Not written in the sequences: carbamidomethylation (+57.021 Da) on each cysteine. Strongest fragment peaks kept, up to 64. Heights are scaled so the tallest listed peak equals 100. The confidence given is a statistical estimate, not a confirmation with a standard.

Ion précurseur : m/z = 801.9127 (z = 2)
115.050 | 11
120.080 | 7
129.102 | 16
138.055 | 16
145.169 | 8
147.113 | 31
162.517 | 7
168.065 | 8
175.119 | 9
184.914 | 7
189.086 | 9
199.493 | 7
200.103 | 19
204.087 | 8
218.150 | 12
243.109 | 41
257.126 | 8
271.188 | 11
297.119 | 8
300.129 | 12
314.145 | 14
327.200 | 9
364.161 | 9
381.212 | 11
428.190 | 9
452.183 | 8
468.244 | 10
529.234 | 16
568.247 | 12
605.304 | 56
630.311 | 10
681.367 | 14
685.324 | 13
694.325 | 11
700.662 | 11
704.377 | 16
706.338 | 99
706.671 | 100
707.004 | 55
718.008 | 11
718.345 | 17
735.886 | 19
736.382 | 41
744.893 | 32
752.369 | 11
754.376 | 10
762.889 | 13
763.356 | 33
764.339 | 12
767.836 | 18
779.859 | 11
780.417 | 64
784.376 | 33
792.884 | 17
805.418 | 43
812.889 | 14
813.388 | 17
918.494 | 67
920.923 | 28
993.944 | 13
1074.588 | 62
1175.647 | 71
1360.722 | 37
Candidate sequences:
1. (+43.01)-AQGQTGVLTVHSYAK (99%)
Mods: carbamylation on the N-terminus
Molecular formula: C69H111N21O23
Precursor mass error: -3.3 ppm
Share of listed intensity explained: 46%
Protein match: Lysine-specific demethylase 4A (KDM4A, O75164)
Position in protein: 535-549
Precursor neutral mass: 1601.811 Da
Residues the ladder does not order: G6-V7
Marked peaks: {"115.05": "b1", "129.10": "y1-H2O", "147.11": "y1", "218.15": "y2", "243.11": "b2", "300.13": "b3", "314.15": "internal QGQ", "381.21": "y3", "428.19": "b4", "468.24": "y4", "529.23": "b5", "568.25": "b6-H2O", "605.30": "y5", "685.32": "b7", "704.38": "y6", "735.89": "y14-H2O²⁺", "736.38": "y14-NH3²⁺", "744.89": "y14²⁺", "805.42": "y7", "918.49": "y8", "1074.59": "y10", "1175.65": "y11", "1360.72": "y13"}

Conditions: Species: Homo sapiens. Sample conditions: strain: U2OS; treatment: hydroxyurea; time: 24 h; extract: His10-SUMO-2 conjugate purification (denaturing). enzyme=trypsin. Fragmentation mode: HCD.